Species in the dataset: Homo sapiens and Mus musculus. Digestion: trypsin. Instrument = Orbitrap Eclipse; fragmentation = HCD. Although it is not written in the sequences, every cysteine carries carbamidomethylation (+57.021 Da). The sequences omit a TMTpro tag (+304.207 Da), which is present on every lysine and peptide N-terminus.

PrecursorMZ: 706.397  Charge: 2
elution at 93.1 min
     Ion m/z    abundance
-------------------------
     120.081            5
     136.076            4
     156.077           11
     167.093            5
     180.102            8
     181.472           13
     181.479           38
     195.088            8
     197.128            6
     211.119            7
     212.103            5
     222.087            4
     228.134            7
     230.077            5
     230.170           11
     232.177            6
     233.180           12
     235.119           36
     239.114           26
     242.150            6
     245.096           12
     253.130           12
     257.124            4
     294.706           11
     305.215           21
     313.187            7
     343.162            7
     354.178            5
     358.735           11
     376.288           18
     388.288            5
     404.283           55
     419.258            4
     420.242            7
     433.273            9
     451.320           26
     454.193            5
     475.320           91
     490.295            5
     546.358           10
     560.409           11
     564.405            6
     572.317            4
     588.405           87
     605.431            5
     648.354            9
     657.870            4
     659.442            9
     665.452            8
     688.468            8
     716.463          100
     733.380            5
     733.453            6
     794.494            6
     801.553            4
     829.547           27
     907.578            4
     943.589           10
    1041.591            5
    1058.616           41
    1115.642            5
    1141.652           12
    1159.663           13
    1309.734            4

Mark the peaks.
253.130 is y2+; 354.178 is y3+; 404.283 is b1+; 475.320 is b2+; 588.405 is b3+; 716.463 is b4+; 829.547 is b5+; 943.589 is b6+; 1058.616 is b7+; 1159.663 is b8+; 235.119 is y2-H2O+; 1041.591 is b7-NH3+; 1141.652 is b8-H2O+; 376.288 is a1+; 560.409 is a3+; 688.468 is a4+; 801.553 is a5+; 211.119 is int(TH-CO); 228.134 is int(LN); 230.077 is int(ND); 239.114 is int(TH); 242.150 is int(IQ); 313.187 is int(AIQ); 343.162 is int(LND); 305.215 is cleaved tag

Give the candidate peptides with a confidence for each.
VAIQLNDTHP [99%]

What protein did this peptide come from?
Glycogen phosphorylase, brain form (PYGB, P11216, Homo sapiens), residues 334 to 343 (other genes whose proteins hold it: 6).

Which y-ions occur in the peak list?
y2 and y3.